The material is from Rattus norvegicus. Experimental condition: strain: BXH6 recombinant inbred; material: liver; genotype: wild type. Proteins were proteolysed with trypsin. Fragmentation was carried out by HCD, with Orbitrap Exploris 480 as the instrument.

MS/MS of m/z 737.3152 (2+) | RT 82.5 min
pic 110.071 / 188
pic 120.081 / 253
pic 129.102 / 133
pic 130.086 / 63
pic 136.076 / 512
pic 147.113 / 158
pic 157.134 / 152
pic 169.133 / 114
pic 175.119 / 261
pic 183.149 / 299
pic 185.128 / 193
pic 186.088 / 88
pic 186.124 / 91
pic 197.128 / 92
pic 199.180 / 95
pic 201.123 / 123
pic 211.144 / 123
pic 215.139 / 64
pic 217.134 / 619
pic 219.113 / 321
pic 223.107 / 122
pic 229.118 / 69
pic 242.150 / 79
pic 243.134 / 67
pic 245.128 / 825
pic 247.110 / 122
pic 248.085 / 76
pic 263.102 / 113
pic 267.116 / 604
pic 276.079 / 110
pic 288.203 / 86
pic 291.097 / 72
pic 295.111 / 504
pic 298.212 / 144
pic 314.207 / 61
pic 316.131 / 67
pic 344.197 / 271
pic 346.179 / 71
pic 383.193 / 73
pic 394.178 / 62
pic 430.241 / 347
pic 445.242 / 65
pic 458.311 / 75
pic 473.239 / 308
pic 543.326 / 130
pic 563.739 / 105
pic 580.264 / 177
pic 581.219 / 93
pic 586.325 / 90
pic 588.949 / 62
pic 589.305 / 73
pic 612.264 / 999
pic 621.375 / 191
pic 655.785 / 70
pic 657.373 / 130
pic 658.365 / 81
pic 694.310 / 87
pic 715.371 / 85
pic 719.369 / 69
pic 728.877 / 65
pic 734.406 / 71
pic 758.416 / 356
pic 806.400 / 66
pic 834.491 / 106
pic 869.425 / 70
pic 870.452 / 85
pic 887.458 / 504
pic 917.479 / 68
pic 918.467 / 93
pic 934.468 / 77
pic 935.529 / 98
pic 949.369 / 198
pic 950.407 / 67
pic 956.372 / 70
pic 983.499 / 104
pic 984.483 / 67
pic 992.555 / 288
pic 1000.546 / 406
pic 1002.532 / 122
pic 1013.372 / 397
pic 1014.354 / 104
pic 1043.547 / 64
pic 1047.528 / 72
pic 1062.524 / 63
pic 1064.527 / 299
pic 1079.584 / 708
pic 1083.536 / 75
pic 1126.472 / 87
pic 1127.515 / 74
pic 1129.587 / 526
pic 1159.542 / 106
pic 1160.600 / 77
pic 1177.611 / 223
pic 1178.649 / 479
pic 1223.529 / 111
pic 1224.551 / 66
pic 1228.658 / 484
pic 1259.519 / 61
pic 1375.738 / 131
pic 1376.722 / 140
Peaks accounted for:
- y11²⁺, 612.264
- imm(Y), 136.076
- y9, 1013.372
- y1, 175.119
- y11-CH4SO²⁺, 580.264
- a2, 223.107
- y11, 1223.529
- y10²⁺, 563.739
- y5, 581.219
- y10, 1126.472
- y6, 694.310
- y12²⁺, 655.785
- y8, 956.372
Top candidate: YSPLGDM[Oxidation]LC[Methylthio]EAGR (firm)
Mods: oxidation on M7 and methylthio (MMTS) blocking on C9 | Molecular formula: C60H96N16O21S3 | Theoretical neutral mass: 1472.6098 Da | Mass error: +4.1 ppm | Bonds covered: 8 of 12 | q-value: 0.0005 | Protein match: Peroxisomal bifunctional enzyme (Ehhadh, P07896) | Organism: Rattus norvegicus | Measured neutral mass: 1472.616 Da | Order taken from the database: D6-M7, C9-G12